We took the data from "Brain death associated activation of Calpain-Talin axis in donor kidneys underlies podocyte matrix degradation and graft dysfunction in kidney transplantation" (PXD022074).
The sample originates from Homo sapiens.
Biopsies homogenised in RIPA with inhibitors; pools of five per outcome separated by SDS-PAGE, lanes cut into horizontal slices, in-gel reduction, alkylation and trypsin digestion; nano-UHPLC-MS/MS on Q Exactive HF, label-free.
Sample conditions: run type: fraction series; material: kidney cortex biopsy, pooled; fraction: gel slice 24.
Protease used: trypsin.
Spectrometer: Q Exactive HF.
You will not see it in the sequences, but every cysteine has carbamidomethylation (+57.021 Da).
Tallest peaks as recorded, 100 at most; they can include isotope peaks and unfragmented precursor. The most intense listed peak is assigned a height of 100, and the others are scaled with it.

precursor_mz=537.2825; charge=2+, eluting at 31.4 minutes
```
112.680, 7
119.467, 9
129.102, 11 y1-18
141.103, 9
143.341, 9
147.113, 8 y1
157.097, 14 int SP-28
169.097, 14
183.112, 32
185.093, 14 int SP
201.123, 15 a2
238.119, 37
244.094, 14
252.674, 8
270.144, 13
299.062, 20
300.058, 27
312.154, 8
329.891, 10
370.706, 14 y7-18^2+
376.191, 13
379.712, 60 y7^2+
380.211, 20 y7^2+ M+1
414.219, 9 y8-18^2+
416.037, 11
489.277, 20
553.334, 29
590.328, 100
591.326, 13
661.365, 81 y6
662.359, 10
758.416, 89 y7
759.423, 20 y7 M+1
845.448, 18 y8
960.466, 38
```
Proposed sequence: LDSPSRSPSK - firm
Calculated mass: 1072.5513 Da
Precursor error: -0.8 ppm
Matched intensity: 45%
Cleavages seen: 4 of 9
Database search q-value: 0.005
From protein: Phospholipid transfer protein C2CD2L (C2CD2L, O14523)
Observed mass: 1072.550 Da
Residues the ladder does not order: L1-D2, S5-S9